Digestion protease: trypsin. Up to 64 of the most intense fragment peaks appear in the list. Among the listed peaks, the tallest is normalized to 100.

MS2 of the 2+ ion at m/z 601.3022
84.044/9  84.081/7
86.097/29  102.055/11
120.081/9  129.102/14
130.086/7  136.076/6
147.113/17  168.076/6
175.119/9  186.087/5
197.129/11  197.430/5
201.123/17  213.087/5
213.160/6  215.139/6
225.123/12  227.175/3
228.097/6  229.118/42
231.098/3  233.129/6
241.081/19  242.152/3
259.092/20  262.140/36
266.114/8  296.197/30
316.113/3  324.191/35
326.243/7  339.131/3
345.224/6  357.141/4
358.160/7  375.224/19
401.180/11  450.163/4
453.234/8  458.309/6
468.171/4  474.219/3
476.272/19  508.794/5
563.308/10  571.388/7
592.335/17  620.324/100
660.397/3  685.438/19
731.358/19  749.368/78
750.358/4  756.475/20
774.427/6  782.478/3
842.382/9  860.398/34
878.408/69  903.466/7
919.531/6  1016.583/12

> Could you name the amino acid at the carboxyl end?
Lysine, K.

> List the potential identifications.
[-17.0265]-QLVEEGSTLDK, almost certain

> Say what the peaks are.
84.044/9 [a1]  84.081/7 [K-17 immonium]
86.097/29 [L/I immonium]  102.055/11 [E immonium]
120.081/9 [none]  129.102/14 [y1-18]
130.086/7 [y1-17]  136.076/6 [none]
147.113/17 [y1]  168.076/6 [none]
175.119/9 [none]  186.087/5 [none]
197.129/11 [a2]  197.430/5 [none]
201.123/17 [internal VE-28]  213.087/5 [none]
213.160/6 [internal LV]  215.139/6 [internal TL]
225.123/12 [b2]  227.175/3 [none]
228.097/6 [none]  229.118/42 [internal VE]
231.098/3 [internal EE-28]  233.129/6 [none]
241.081/19 [internal EE-18]  242.152/3 [none]
259.092/20 [internal EE]  262.140/36 [y2]
266.114/8 [none]  296.197/30 [a3]
316.113/3 [internal EEG]  324.191/35 [b3]
326.243/7 [none]  339.131/3 [none]
345.224/6 [none]  357.141/4 [none]
358.160/7 [internal VEE]  375.224/19 [y3]
401.180/11 [none]  450.163/4 [none]
453.234/8 [b4]  458.309/6 [none]
468.171/4 [none]  474.219/3 [none]
476.272/19 [y4]  508.794/5 [none]
563.308/10 [y5]  571.388/7 [none]
592.335/17 [none]  620.324/100 [y6]
660.397/3 [none]  685.438/19 [none]
731.358/19 [y7-18]  749.368/78 [y7]
750.358/4 [none]  756.475/20 [none]
774.427/6 [none]  782.478/3 [none]
842.382/9 [none]  860.398/34 [y8-18]
878.408/69 [y8]  903.466/7 [none]
919.531/6 [none]  1016.583/12 [none]